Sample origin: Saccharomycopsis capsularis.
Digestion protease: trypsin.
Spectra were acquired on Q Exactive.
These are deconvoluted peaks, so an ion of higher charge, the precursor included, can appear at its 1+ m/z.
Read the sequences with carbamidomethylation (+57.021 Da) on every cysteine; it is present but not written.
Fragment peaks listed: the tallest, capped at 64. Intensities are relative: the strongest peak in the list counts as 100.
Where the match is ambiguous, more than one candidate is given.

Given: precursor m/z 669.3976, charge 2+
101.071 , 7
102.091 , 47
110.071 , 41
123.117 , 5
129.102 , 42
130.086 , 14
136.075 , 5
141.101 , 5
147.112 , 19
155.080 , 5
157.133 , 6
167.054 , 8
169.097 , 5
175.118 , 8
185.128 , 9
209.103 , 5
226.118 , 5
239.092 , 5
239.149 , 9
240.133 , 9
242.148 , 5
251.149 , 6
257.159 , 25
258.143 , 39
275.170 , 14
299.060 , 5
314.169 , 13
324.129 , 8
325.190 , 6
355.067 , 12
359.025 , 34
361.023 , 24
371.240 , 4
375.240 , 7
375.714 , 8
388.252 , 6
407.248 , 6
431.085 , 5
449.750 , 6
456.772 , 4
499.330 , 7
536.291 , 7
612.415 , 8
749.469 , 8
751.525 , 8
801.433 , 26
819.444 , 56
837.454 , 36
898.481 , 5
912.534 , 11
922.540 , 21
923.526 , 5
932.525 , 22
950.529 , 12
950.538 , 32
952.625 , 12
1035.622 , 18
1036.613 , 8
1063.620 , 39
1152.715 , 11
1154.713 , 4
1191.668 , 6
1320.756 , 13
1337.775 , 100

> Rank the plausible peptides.
RIHELTSLIQK - near certain

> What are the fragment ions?
immonium Q at 101.071, immonium H at 110.071, y1-H2O at 129.102, y1-NH3 at 130.086, y1 at 147.112, y2-H2O at 257.159, y2-NH3 at 258.143, y2 at 275.170, b5^2 at 325.190, b6^2 at 375.714, y3 at 388.252, b3 at 407.248, b4 at 536.291, b7-H2O at 819.444, b7 at 837.454, a8 at 922.540, b8-H2O at 932.525, b8 at 950.538, a9 at 1035.622, b9 at 1063.620, b10 at 1191.668, precursor at 1337.775

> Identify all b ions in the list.
b3, b4, b5, b6, b7, b8, b9 and b10.